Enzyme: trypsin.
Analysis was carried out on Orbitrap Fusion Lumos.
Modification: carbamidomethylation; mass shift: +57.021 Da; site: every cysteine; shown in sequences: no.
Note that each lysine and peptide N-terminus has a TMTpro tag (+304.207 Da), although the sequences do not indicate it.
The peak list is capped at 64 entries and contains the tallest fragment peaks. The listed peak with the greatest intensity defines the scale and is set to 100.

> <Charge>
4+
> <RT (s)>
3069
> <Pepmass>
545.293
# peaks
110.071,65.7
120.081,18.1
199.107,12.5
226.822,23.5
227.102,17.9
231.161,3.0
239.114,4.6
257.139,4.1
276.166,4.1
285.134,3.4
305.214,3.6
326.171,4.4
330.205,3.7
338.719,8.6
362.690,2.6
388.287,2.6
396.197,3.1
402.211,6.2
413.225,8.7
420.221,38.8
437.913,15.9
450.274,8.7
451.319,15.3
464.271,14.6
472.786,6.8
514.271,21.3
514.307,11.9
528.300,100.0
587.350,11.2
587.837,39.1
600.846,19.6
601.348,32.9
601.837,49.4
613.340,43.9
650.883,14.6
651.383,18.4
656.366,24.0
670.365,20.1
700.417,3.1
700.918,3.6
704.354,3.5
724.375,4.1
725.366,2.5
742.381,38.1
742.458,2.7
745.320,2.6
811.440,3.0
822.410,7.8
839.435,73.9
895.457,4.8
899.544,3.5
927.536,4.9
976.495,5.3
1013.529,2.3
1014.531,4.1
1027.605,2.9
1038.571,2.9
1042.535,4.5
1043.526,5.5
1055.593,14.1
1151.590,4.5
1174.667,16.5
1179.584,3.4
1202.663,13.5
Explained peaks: 528.300 -> b6^2+, 839.435 -> y7, 110.071 -> immonium H, 601.837 -> b7^2+, 613.340 -> y5, 420.221 -> y7^2+, 742.381 -> y6, 514.271 -> y4, 670.365 -> b8^2+, 120.081 -> immonium F, 227.102 -> internal PE, 1174.667 -> a7, 464.271 -> b5^2+, 1055.593 -> b6, 1202.663 -> b7, 199.107 -> internal PE-CO, 413.225 -> y3, 822.410 -> y7-NH3, 976.495 -> y8, 927.536 -> b5, 239.114 -> internal TH, 326.171 -> y8^3+, 257.139 -> internal FH-CO, 276.166 -> y2, 724.375 -> y6-H2O, 305.214 -> whole tag, 899.544 -> a5, 704.354 -> y12^2+, 285.134 -> internal FH, 396.197 -> y3-NH3, 231.161 -> b1^2+, 811.440 -> b4-NH3, 1027.605 -> a6, 1038.571 -> b6-NH3, 362.690 -> y6-H2O^2+
Assignment: RFYGVQFHPEVTHTR - almost certain
Calculated monoisotopic mass: 2177.1455 Da
Explained intensity: 68%
Bond coverage: 11 of 14
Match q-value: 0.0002